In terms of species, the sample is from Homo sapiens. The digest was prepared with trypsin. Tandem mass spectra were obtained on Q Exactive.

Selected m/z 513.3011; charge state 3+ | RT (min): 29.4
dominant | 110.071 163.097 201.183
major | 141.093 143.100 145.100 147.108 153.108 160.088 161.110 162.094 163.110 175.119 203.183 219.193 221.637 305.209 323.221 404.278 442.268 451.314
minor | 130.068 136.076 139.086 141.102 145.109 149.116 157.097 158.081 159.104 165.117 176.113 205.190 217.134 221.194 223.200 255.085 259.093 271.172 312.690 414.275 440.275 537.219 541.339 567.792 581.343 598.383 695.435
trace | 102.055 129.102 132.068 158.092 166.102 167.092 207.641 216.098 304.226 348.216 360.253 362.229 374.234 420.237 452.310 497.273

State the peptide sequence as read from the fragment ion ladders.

For the precursor at m/z 513.3011 in charge state 3+, the neutral mass is 1536.881 Da.

Start at 19.018 (water plus a proton) and follow the y series from the C-terminus:
y1 451.314: +432.296 = K(+304.21)
y2 598.383: +147.069 = F
y3 695.435: +97.052 = P
Spacing between the final y ion and MH+: 842.45 = a stretch that the mass alone does not identify

b series, read from the N-terminus, beginning at a proton (1.007):
b1 442.268: +441.261 = H with the terminal +304.21
b2 541.339: +99.071 = V

From b 541.339, y 695.435 and the neutral mass: 302.12 = a stretch that the mass alone does not identify

So far the sequence reads [iTRAQ8plex]-HV[gap 302.12]PFK[iTRAQ8plex], with masses in place of the unread parts.

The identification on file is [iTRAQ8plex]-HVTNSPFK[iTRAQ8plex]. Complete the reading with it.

302.12 = TNS (calculated 302.123)
Its calculated mass is 1536.887 Da, and the precursor gives 1536.881.

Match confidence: 0.90
Fragment ions:
| m/z | ion |
|---|---|
| 110.071 | immonium H |
| 221.637 | b1^2+ |
| 271.172 | b2^2+ |
| 305.209 | intact tag |
| 312.690 | b3-H2O^2+ |
| 348.216 | y3^2+ |
| 414.275 | a1 |
| 442.268 | b1 |
| 451.314 | y1 |
| 541.339 | b2 |
| 598.383 | y2 |
| 695.435 | y3 |